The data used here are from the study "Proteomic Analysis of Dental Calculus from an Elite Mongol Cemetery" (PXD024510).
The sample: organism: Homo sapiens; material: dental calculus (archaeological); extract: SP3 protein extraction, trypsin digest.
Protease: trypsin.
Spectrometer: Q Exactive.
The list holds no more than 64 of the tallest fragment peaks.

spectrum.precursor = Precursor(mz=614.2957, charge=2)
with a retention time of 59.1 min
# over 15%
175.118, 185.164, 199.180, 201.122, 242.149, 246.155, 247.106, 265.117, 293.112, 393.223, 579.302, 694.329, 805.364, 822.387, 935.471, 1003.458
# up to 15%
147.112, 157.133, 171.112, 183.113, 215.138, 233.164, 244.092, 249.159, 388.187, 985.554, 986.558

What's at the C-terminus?
R = arginine.

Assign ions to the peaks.
y1 (175.118), y2 (246.155), y3 (393.223), y4 (579.302), y5 (694.329), y6 (822.387), y7 (935.471), b2 (293.112), y6-NH3 (805.364), b3-H2O (388.187), a2 (265.117), internal-IQ (242.149), internal-QD (244.092)

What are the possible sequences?
- EYIQDWFAR [99%]